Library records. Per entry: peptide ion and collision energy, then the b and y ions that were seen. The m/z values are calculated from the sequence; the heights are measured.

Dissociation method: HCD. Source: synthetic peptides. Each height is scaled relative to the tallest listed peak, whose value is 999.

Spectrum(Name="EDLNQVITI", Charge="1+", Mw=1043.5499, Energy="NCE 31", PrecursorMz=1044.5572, mz=[245.077, 358.161, 472.204, 600.262, 699.331], h=[351, 472, 593, 999, 823], label=["b2", "b3", "b4", "b5", "b6"])

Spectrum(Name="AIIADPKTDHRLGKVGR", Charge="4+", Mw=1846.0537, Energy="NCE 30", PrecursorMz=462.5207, mz=[175.119, 185.128, 298.213, 308.195, 422.918, 455.269, 461.788, 463.253, 493.611, 517.290, 519.302, 554.985, 569.826, 592.680, 629.409, 633.873, 682.399, 739.913, 775.432], h=[10, 210, 30, 10, 30, 999, 999, 20, 70, 180, 20, 549, 150, 20, 10, 60, 180, 50, 40], label=["y1", "b2", "b3", "y8^3", "y11^3", "y12^3", "y8^2", "b9^2", "y13^3", "y14^3", "y9^2", "y15^3", "y10^2", "y16^3", "y6", "y11^2", "y12^2", "y13^2", "y14^2"])

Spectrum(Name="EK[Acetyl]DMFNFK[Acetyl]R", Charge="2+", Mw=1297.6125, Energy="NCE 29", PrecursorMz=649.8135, mz=[175.119, 300.155, 345.224, 415.182, 492.293, 546.223, 585.292, 606.336, 753.404, 884.445, 999.472], h=[160, 140, 160, 110, 250, 30, 40, 589, 679, 360, 999], label=["y1", "b2", "y2", "b3", "y3", "b4", "y8^2", "y4", "y5", "y6", "y7"])

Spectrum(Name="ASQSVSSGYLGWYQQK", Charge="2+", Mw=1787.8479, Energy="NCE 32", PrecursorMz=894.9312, mz=[147.113, 159.076, 275.171, 287.135, 374.167, 403.230, 473.235, 566.293, 752.373, 809.394, 922.478, 1085.542, 1142.563, 1229.595, 1316.627, 1415.695, 1502.727], h=[100, 100, 320, 150, 350, 280, 50, 999, 290, 759, 440, 210, 350, 370, 979, 150, 170], label=["y1", "b2", "y2", "b3", "b4", "y3", "b5", "y4", "y5", "y6", "y7", "y8", "y9", "y10", "y11", "y12", "y13"])

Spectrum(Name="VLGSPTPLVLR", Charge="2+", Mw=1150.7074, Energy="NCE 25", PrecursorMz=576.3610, mz=[175.119, 213.160, 270.181, 288.203, 299.208, 357.213, 387.271, 398.258, 441.774, 454.266, 470.285, 526.827, 555.314, 597.408, 698.456, 795.509, 864.519, 882.541, 939.562, 1052.646], h=[30, 969, 210, 50, 20, 480, 20, 350, 100, 10, 30, 120, 20, 150, 40, 999, 10, 80, 959, 40], label=["y1", "b2", "b3", "y2", "y5^2", "b4", "y3", "y7^2", "y8^2", "b5", "y9^2", "y10^2", "b6", "y5", "y6", "y7", "b9", "y8", "y9", "y10"])

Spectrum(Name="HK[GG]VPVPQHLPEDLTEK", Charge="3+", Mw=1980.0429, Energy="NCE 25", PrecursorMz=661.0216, mz=[147.113, 276.155, 377.203, 380.204, 450.756, 479.272, 490.287, 519.286, 541.280, 575.828, 576.325, 605.314, 653.836, 675.394, 746.389, 751.896, 801.430, 802.931, 831.409, 900.505, 917.976, 922.499, 944.494, 1081.552, 1306.664], h=[120, 50, 40, 160, 110, 130, 60, 470, 80, 739, 450, 50, 430, 300, 150, 110, 170, 50, 999, 200, 70, 90, 270, 160, 60], label=["y1", "y2", "y3", "b2", "b7^2", "b3", "y4", "b8^2", "y9^2", "b9^2", "b4", "y5", "y11^2", "b5", "b12^2", "y13^2", "y14^2", "b13^2", "y7", "b7", "b15^2", "y15^2", "y8", "y9", "y11"])

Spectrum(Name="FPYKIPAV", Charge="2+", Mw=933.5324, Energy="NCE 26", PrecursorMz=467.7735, mz=[118.086, 189.123, 245.128, 286.176, 373.715, 394.239, 399.260, 409.234, 527.355, 536.287, 649.371, 690.419, 787.471, 817.461], h=[60, 20, 80, 170, 40, 999, 30, 90, 40, 20, 80, 150, 100, 60], label=["y1", "y2", "b2", "y3", "b6^2", "y7^2", "y4", "b7^2", "y5", "b4", "b5", "y6", "y7", "b7"])

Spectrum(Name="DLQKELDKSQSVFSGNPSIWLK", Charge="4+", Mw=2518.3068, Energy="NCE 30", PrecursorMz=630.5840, mz=[147.113, 229.118, 260.197, 357.177, 372.226, 424.886, 429.248, 446.276, 485.272, 501.274, 529.280, 535.942, 559.360, 574.809, 593.309, 624.343, 636.825, 646.392, 686.359, 727.398, 743.445, 759.894, 764.406, 803.410, 831.920, 842.425, 857.488, 888.942, 914.509, 970.520, 1001.541, 1148.610], h=[150, 120, 100, 80, 999, 20, 50, 150, 40, 10, 20, 40, 140, 10, 60, 20, 190, 270, 220, 110, 849, 120, 40, 80, 170, 110, 50, 270, 40, 30, 50, 20], label=["y1", "b2", "y2", "b3", "y6^2", "b11^3", "y7^2", "y3", "b4", "y9^2", "b9^2", "b14^3", "y4", "y10^2", "b10^2", "y11^2", "b11^2", "y5", "b12^2", "b6", "y6", "b13^2", "y20^3", "b14^2", "b15^2", "b7", "y7", "b16^2", "y8", "b8", "y9", "y10"])

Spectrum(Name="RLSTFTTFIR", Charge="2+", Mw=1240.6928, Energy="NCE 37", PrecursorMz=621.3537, mz=[175.119, 270.192, 288.203, 353.698, 357.224, 435.271, 458.272, 536.319, 605.341, 637.367, 706.388, 784.435, 807.436, 885.483, 954.504, 972.515, 1067.588, 1085.599], h=[999, 30, 70, 20, 20, 60, 70, 60, 100, 100, 100, 90, 280, 80, 310, 340, 100, 230], label=["y1", "b2", "y2", "b6^2", "b3", "y3", "b4", "y4", "b5", "y5", "b6", "y6", "b7", "y7", "b8", "y8", "b9", "y9"])

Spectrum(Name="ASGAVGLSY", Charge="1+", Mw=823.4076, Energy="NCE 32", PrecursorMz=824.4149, mz=[159.076, 182.081, 216.098, 269.113, 287.135, 382.197, 386.203, 439.219, 443.225, 538.287, 556.309, 643.341], h=[60, 70, 360, 509, 999, 20, 330, 240, 310, 260, 150, 60], label=["b2", "y1", "b3", "y2", "b4", "y3", "b5", "y4", "b6", "y5", "b7", "b8"])